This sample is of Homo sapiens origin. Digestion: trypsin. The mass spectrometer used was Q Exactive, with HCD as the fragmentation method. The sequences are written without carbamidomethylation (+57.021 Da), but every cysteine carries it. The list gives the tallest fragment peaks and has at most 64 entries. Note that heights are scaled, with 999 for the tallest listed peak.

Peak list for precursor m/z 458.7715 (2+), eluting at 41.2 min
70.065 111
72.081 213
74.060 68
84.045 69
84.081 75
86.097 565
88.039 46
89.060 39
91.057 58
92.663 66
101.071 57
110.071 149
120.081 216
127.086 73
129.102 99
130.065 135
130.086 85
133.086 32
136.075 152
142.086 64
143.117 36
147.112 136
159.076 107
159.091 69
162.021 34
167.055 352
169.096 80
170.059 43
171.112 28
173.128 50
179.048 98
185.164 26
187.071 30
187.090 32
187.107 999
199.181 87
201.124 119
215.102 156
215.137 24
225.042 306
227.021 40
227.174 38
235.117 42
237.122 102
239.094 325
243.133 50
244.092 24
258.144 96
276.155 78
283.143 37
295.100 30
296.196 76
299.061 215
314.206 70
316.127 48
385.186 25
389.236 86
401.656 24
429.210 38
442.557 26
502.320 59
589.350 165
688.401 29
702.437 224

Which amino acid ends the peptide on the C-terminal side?
It is lysine (K).

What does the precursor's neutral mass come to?
By the relation M = (m/z − 1.00728) × 2, M is 915.528 Da.

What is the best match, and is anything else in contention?
DVLSLLEK
Match confidence: 99%

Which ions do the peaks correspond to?
- imm(V), 72.081
- imm(E-H2O), 84.045
- imm(K-NH3), 84.081
- imm(L/I), 86.097
- a1, 88.039
- y1-H2O, 129.102
- y1-NH3, 130.086
- y1, 147.112
- int(LS-CO), 173.128
- a2, 187.107
- int(LL-CO), 199.181
- int(LS), 201.124
- b2, 215.102
- int(LE-CO), 215.137
- int(LL), 227.174
- int(LE), 243.133
- y2-H2O, 258.144
- y2, 276.155
- int(LSL-H2O), 296.196
- int(LSL), 314.206
- y3, 389.236
- y4, 502.320
- y5, 589.350
- y6, 702.437

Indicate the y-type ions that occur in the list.
y1, y2, y3, y4, y5 and y6.

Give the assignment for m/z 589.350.
That peak, m/z 589.350, is y5: the last 5 residues (SLLEK), charge 1+.

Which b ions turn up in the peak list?
b2.